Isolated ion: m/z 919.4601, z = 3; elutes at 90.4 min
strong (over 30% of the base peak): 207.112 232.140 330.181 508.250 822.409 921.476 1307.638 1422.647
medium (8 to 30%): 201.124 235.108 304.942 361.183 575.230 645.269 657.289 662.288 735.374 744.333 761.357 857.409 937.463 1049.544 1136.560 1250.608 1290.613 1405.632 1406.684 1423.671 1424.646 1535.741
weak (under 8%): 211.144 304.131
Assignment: SFQNNAVIFSILDGNSQVSNLFEGR
Estimated probability: 0.99
PTMs: none
Elemental formula: C121H186N34O40
Precursor mass error: +0.7 ppm
Intensity explained: 83%
Bond coverage: 15 of 24
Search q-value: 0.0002
From protein: Cadherin (DPMN_007529, A0A9D4MXI7)
Protein positions: 430-454
Organism: Dreissena polymorpha
Measured neutral mass: 2755.358 Da
Residues the ladder does not order: S1-F2, Q3-A6, I8-I11, N20-L21, G24-R25
Peak annotations:
- 201.12: int(SI)
- 207.11: a2
- 232.14: y2
- 235.11: b2
- 361.18: y3
- 508.25: y4
- 662.29: b6
- 735.37: y6
- 744.33: b7-NH3
- 761.36: b7
- 822.41: y7
- 857.41: b8-NH3
- 921.48: y8
- 1049.54: y9
- 1136.56: y10
- 1250.61: y11
- 1290.61: y12-NH3
- 1307.64: y12
- 1405.63: y13-NH3
- 1422.65: y13
- 1535.74: y14

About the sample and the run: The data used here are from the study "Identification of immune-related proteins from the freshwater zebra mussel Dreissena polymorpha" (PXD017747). Organism(s): Dreissena polymorpha. Enzyme: trypsin. Measurements were performed with Q Exactive HF as the instrument.